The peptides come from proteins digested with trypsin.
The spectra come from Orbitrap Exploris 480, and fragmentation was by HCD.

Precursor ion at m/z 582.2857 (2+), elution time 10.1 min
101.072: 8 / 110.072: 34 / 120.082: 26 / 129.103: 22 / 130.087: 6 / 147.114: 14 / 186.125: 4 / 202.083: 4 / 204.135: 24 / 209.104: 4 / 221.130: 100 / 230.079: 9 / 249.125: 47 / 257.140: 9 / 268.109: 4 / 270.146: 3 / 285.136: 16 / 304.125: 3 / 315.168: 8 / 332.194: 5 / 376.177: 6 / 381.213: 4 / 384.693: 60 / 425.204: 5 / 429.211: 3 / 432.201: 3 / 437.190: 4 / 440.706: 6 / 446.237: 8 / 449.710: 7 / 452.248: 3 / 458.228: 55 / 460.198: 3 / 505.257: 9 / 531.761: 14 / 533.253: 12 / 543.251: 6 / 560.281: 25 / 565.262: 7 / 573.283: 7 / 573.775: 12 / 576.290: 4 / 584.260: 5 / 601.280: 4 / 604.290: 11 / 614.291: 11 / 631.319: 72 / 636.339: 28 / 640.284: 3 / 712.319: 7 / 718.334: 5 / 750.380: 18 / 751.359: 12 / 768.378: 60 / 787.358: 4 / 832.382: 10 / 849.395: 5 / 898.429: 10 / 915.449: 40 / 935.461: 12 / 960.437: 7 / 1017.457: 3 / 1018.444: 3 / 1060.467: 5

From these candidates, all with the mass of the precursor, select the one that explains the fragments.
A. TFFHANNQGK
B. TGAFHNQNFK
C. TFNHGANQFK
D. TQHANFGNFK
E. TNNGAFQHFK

Answer A: TFFHANNQGK. Totals of matched b and y ions: 18 for A, 3 for B, 6 for C, 3 for D and 3 for E.

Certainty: 99%
What each peak is: 101.072 is immonium Q, 110.072 is immonium H, 120.082 is immonium F, 129.103 is y(1)-H2O+, 130.087 is y(1)-NH3+, 147.114 is y(1)+, 186.125 is y(2)-H2O+, 204.135 is y(2)+, 209.104 is HA internal, 221.130 is a(2)+, 249.125 is b(2)+, 257.140 is FH-CO internal, 285.136 is FH internal, 315.168 is y(3)-NH3+, 332.194 is y(3)+, 376.177 is y(7)-NH3++, 384.693 is y(7)++, 429.211 is y(4)-NH3+, 437.190 is HANN internal, 446.237 is y(4)+, 449.710 is y(8)-NH3++, 458.228 is y(8)++, 505.257 is a(4)+, 531.761 is y(9)++, 533.253 is b(4)+, 543.251 is y(5)-NH3+, 560.281 is y(5)+, 573.283 is precursor-H2O++, 573.775 is precursor-NH3++, 604.290 is b(5)+, 614.291 is y(6)-NH3+, 631.319 is y(6)+, 718.334 is b(6)+, 751.359 is y(7)-NH3+, 768.378 is y(7)+, 832.382 is b(7)+, 898.429 is y(8)-NH3+, 915.449 is y(8)+, 960.437 is b(8)+, 1017.457 is b(9)+
Further peaks fit a co-eluting peptide: NDGQNPSASFK/2 at m/z 582.77, with 230.079 is b(2)+, 381.213 is y(3)+, 636.339 is y(6)+, 750.380 is y(7)+, 935.461 is y(9)+